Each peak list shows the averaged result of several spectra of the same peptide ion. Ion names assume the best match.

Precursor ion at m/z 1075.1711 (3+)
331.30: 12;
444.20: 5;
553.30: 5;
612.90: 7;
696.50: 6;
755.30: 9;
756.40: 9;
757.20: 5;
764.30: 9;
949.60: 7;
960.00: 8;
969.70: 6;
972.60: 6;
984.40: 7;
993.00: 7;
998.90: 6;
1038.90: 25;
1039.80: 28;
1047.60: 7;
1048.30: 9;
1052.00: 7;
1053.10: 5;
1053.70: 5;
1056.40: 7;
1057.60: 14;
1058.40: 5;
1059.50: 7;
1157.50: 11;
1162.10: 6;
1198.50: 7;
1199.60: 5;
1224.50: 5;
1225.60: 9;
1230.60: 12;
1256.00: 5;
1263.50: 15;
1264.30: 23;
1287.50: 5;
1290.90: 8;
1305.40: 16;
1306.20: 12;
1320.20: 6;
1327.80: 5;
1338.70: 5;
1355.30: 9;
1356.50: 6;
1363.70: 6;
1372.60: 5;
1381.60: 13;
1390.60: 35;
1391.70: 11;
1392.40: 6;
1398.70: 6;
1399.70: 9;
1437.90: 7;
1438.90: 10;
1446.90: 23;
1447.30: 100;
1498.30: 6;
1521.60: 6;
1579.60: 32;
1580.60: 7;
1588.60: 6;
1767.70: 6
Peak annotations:
y3 +PSK: 331.30
y4 +L: 444.20
y9: 972.60
y11 +GQ: 1157.50
y13 +LE: 1399.70
y18²⁺: 960.00
y23²⁺: 1230.60
b7: 764.30
b12: 1305.40
b14 +SE: 1521.60
b16 +DM: 1767.70
b18²⁺ +GL: 969.70
b22²⁺: 1162.10
b24²⁺ +QE: 1290.90
b25²⁺ +E: 1355.30
b26²⁺ +A: 1390.60
b27²⁺ +L: 1447.30
y7-H2O: 755.30
y7-NH3: 756.40
y13-H2O or b26-H2O²⁺: 1381.60
Best hit: FGDFALIDDTPISEDMGLEGQAQEEALPSK
Conf.: fairly high, 90%
Calculated mass: 3222.4915 Da
Source protein: Barttin (Bsnd, Q8R2H3)
Species: Rattus norvegicus

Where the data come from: Species of origin: Rattus norvegicus. The experiment used CID for fragmentation. Fragment masses are of low resolution, good to about 0.5 m/z.